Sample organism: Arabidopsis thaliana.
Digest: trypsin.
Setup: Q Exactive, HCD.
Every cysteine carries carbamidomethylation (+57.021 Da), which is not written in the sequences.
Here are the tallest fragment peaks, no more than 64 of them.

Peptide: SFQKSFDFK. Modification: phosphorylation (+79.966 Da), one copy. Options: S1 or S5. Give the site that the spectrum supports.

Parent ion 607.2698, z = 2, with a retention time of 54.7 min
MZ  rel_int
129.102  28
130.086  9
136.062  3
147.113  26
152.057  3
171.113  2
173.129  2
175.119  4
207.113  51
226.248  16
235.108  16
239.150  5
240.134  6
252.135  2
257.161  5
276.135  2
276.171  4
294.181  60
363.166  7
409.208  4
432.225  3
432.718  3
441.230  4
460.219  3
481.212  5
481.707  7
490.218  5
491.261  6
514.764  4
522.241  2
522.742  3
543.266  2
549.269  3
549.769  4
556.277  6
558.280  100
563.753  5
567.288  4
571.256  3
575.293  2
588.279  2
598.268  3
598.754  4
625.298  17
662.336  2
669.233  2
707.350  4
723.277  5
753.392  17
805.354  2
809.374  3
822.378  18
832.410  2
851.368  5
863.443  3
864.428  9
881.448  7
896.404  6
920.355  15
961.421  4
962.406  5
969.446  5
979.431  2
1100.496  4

The peptide is SFQKS[Phospho]FDFK, with the modification on S5. b2 at 235.108, b3 at 363.166 and b4 at 491.261 will fit S5 but will not fit S1.

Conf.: 0.99
Fragment assignments:
mz,ion
129.102,y1-H2O
130.086,y1-NH3
147.113,y1
207.113,a2
235.108,b2
257.161,internal-QK
276.135,internal-FQ
276.171,y2-H2O
294.181,y2
363.166,b3
409.208,y3
441.230,y7-H3PO4++
481.212,y7-H2O++
481.707,y7-NH3++
490.218,y7++
491.261,b4
514.764,y8-H3PO4++
556.277,y4
558.280,precursor-H3PO4++
563.753,y8++
598.268,precursor-H2O++
598.754,precursor-NH3++
625.298,y5-H3PO4
707.350,b6-H3PO4
723.277,y5
753.392,y6-H3PO4
822.378,b7-H3PO4
851.368,y6
881.448,y7-H3PO4
920.355,b7
961.421,y7-H2O
962.406,y7-NH3
969.446,b8-H3PO4
979.431,y7